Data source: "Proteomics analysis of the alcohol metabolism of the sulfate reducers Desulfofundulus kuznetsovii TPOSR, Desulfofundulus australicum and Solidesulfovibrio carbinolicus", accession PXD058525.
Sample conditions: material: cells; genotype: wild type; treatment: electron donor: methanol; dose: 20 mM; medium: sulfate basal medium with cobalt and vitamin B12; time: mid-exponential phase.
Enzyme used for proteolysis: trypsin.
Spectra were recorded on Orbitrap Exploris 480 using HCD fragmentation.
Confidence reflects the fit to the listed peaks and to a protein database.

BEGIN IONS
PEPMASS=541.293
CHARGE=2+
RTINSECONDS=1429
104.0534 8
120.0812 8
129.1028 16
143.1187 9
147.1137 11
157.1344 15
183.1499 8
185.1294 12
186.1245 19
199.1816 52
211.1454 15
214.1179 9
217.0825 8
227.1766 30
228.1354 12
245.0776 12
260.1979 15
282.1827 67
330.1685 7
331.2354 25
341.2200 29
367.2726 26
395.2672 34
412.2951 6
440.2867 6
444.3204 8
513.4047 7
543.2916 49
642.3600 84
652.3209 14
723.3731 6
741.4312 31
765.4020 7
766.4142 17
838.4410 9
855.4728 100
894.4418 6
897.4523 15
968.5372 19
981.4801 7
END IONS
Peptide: LAMSQLGYAK
Confidence: 0.90
Formula: C48H80N12O14S
Cleavages seen: 3 of 9
Order not shown by the fragments: L1-A2, S4-A9
Assigned peaks: immonium M = 104.0534, y1-H2O+ = 129.1028, y1+ = 147.1137, a2+ = 157.1344, b2+ = 185.1294, y7+ = 766.4142, y8+ = 897.4523